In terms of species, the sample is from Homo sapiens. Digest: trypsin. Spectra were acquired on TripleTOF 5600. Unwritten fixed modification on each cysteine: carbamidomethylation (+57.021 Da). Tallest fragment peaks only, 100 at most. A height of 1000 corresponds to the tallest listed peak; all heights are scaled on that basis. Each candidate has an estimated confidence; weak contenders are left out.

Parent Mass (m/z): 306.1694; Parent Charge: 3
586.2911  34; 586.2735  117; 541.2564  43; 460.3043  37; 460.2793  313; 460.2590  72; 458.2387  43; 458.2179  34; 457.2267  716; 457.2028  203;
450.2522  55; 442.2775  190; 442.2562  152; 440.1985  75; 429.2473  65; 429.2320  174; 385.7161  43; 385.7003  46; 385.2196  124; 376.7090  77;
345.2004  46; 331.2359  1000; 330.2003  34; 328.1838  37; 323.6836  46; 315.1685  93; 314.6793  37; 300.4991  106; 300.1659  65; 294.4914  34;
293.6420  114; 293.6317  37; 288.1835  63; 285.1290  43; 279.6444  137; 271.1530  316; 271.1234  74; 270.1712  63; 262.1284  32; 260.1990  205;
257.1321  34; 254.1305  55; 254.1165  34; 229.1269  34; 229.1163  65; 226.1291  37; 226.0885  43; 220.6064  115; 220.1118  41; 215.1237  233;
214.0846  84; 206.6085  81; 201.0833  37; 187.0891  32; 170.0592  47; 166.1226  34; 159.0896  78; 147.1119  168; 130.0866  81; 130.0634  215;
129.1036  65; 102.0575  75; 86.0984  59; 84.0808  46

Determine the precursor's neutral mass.
915.486 Da [(m/z − 1.00728) × 3].

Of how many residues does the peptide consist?
7 residues.

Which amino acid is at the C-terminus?
Residue: lysine (K).

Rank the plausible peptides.
RNWEALK
Estimated probability: 98%

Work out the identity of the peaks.
  331.2359 y3
  457.2267 b3
  271.1530 b2
  460.2793 y4
  260.1990 y2
  429.2320 a3
  147.1119 y1
  586.2735 b4
  220.6064 b3-17(2+)
  293.6420 b4(2+)
  300.4991 parent-17(3+)
  315.1685 y5-17(2+)
  130.0866 y1-17
  159.0896 imm(W)
  440.1985 b3-17
  129.1036 y1-18
  229.1163 b3(2+)
  300.1659 parent-18(3+)
  86.0984 imm(L/I)
  254.1305 b2-17
  385.7003 b6(2+)
  84.0808 imm(K-17)
  323.6836 y5(2+)
  285.1290 b4-17(2+)
  220.1118 b3-18(2+)
  314.6793 y5-18(2+)
  166.1226 y3(2+)

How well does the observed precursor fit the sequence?
The calculated value is m/z 306.1715, and the resulting error is -6.8 ppm.

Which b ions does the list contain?
b2, b3, b4 and b6.